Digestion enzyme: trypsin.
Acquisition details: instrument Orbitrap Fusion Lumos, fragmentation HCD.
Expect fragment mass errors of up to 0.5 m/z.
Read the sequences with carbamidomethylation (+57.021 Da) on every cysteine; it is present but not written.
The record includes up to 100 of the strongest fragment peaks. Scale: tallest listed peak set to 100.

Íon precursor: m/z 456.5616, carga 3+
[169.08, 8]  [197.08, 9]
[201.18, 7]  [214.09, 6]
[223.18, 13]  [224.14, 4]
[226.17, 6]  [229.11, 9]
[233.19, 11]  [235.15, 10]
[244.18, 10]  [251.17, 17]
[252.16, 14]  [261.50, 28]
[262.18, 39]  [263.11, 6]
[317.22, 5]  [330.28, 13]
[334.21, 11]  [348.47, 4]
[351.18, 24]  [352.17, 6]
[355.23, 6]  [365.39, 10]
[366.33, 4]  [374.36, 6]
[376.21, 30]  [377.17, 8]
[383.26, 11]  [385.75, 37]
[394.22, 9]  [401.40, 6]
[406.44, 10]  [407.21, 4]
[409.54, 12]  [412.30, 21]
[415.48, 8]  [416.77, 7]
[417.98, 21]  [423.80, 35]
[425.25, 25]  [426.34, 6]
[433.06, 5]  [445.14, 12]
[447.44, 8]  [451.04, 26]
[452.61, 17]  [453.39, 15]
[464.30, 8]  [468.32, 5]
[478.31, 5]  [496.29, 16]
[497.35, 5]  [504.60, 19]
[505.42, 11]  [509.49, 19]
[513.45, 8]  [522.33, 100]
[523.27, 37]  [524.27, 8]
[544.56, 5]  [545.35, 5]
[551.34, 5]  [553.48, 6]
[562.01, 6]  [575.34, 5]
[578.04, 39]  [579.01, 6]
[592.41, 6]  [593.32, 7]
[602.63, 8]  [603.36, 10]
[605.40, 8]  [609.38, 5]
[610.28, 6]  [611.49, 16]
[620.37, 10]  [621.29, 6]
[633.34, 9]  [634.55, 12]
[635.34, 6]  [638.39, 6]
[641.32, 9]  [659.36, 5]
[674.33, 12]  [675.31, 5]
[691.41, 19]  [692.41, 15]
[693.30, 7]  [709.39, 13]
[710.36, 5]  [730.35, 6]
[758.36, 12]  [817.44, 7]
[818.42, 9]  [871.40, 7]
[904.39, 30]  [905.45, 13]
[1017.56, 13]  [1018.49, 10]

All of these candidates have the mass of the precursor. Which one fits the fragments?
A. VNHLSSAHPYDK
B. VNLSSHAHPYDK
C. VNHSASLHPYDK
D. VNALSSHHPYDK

A

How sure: 99%
Peaks accounted for: 197.08 = b2-NH3 | 214.09 = b2 | 244.18 = y2-H2O or y6+++ | 262.18 = y2 | 330.28 = y5++ | 351.18 = b3 | 352.17 = b3 M+1 | 355.23 = b7++ | 385.75 = y10+++ | 409.54 = y7++ | 423.80 = b8++ | 425.25 = y3 | 426.34 = y3 M+1 | 464.30 = b4 | 509.49 = y9++ | 522.33 = y4 | 523.27 = y4 M+1 | 551.34 = b5 | 578.04 = y10++ | 611.49 = b11++ | 620.37 = b6-H2O | 638.39 = b6 | 641.32 = y5-H2O | 659.36 = y5 | 691.41 = b7-H2O | 709.39 = b7 | 710.36 = b7 M+1 | 730.35 = y6 | 817.44 = y7 | 904.39 = y8 | 905.45 = y8 M+1 | 1017.56 = y9 | 1018.49 = y9 M+1